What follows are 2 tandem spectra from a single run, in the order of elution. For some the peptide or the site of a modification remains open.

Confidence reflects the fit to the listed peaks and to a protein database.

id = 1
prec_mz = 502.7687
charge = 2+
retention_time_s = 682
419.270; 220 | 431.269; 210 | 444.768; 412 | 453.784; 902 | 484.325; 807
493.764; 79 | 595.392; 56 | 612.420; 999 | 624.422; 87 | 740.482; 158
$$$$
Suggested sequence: S(+79.97)PQKPIVR
P(correct): 0.90
Elemental formula: C41H74N13O14P
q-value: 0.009
Assignments: y(5) = 612.420; p-H3PO4++ = 453.784; y(4) = 484.325; y(7)++ = 419.270; y(6) = 740.482; p-H2O++ = 493.764; y(5)-NH3 = 595.392

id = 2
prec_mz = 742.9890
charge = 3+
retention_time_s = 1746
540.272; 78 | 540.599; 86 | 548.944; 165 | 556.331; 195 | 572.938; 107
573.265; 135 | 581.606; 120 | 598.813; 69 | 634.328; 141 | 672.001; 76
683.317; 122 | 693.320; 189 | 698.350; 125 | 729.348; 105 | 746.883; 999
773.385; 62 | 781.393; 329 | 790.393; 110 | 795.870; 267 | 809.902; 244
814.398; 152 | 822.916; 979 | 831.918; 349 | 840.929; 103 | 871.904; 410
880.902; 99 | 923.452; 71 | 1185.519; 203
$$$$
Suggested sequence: (-17.03)-QGS(+79.97)ITSPQANEQSVT(+79.97)PQRR
P(correct): 0.30
Also possible: (-17.03)-QGSITS(+79.97)PQANEQSVT(+79.97)PQRR - 0.20; (-17.03)-QGSIT(+79.97)SPQANEQSVT(+79.97)PQRR - 0.15; (-17.03)-QGS(+79.97)ITSPQANEQS(+79.97)VTPQRR - 0.10
Assignments for the leading candidate: y(13)-H3PO4++ = 746.883; y(13)++ = 795.870; y(4) = 556.331; y(11)-H3PO4++ = 634.328; y(12)-H3PO4++ = 698.350; y(11)++ = 683.317; y(14)-H3PO4++ = 790.393; y(15)-H3PO4++ = 840.929; y(15)-H2O++ = 880.902; y(7) = 923.452; y(10)-H3PO4++ = 598.813

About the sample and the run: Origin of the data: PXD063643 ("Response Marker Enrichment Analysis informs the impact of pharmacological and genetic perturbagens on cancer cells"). The analysed material came from Homo sapiens. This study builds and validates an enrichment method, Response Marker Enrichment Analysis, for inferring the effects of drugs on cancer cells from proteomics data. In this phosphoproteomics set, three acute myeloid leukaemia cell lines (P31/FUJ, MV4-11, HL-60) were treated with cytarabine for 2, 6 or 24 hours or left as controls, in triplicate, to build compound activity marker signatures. The sample: strain: P31/FUJ; material: acute myeloid leukaemia cell line cells; health: acute myeloid leukaemia; treatment: cytarabine; dose: 2 µM; time: 24 h; extract: phosphopeptide enrichment (TiO2). Peptides were produced with trypsin as the protease. The peptides were measured on Q Exactive.